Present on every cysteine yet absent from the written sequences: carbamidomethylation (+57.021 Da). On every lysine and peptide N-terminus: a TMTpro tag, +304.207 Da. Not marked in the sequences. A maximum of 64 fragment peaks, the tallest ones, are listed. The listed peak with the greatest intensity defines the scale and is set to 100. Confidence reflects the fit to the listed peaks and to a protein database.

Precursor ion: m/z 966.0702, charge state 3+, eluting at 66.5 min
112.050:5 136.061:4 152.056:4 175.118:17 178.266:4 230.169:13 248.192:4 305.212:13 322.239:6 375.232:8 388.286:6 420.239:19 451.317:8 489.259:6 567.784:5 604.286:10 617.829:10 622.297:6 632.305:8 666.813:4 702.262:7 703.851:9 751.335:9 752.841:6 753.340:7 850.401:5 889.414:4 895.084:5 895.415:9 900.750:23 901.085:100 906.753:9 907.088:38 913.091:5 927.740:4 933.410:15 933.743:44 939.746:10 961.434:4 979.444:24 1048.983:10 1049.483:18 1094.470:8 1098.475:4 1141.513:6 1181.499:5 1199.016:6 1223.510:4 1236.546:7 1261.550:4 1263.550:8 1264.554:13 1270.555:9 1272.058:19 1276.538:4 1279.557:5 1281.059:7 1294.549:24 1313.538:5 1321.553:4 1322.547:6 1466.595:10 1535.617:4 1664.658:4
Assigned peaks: y(1) at 175.118; y(3) at 375.232; y(6) at 751.335; y(7) at 850.401; y(8) at 979.444; y(9) at 1094.470; y(10) at 1223.510; y(11) at 1294.549; y(13) at 1466.595; b(1) at 420.239; b(3) at 702.262; b(4)^2 at 567.784; b(5)^2 at 632.305; y(8)-H2O at 961.434; y(11)-H2O at 1276.538; y(14)-H3PO4 at 1535.617; y(15)-H3PO4 at 1664.658; y(16)-H3PO4^2 at 1048.983; b(2)-H3PO4 at 489.259; b(3)-H3PO4 at 604.286; b(6)-H3PO4^2 at 666.813; b(8)-H3PO4^2 at 752.841; precursor-H3PO4^3 at 933.410; intact tag at 305.212; b(8)-H3PO4^2 iso1 at 753.340; precursor-H3PO4^3 iso1 at 933.743; y(16)-H3PO4^2 iso1 at 1049.483
Rank 1: DS(+79.97)DKES(+79.97)GDAEDEVSCETVR
How sure: firm
Lower-ranked matches: none
Formula: C97[13C]14H182N26[15N]4O53P2S | Calculated mass: 2895.2016 Da | Error: -4.4 ppm | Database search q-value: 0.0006 | Measured neutral mass: 2895.189 Da | Order taken from the database: S2-D3, G7-D8, S14-E16, T17-V18

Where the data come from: The sample was digested using trypsin. Fragment ions were generated by HCD.